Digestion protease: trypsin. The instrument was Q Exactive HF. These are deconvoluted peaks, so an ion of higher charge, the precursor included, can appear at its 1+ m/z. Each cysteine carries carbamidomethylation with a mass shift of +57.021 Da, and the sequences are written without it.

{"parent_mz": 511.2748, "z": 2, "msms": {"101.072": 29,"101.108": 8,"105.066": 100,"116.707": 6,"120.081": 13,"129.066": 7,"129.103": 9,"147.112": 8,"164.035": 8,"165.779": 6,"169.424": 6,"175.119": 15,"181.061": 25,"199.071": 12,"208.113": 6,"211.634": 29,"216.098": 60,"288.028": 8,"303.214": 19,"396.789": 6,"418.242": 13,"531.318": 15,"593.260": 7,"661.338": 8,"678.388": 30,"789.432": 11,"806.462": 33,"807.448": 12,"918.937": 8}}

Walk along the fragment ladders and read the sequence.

The precursor at m/z 511.2748 with charge 2+ has a neutral mass of 1020.535 Da.

Here is the y series, read from the C-terminus and starting from water plus a proton (19.018):
y1 147.112: +128.094 = K
y2 303.214: +156.102 = R
y3 418.242: +115.028 = D
y4 531.318: +113.076 = L/I
y5 678.388: +147.070 = F
y6 806.462: +128.074 = Q
Taking the last y ion from MH+ leaves 215.08 = a mass that would fit N + T, or Q + S

The steps fix [gap 215.08]QFLDRK, where a mass stands for residues that they leave open. Leu and Ile weigh the same, so both are written L.

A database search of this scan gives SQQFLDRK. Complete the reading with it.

215.08 Da is SQ, whose residues add up to 215.091.
Whole peptide: calculated 1020.535 Da, measured 1020.535.

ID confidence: firm
Fragment assignments:
101.072 → imm(Q)
101.108 → imm(K)
120.081 → imm(F)
129.103 → y(1)-H2O
147.112 → y(1)
199.071 → b(2)-NH3
216.098 → b(2)
303.214 → y(2)
418.242 → y(3)
531.318 → y(4)
678.388 → y(5)
789.432 → y(6)-NH3
806.462 → y(6)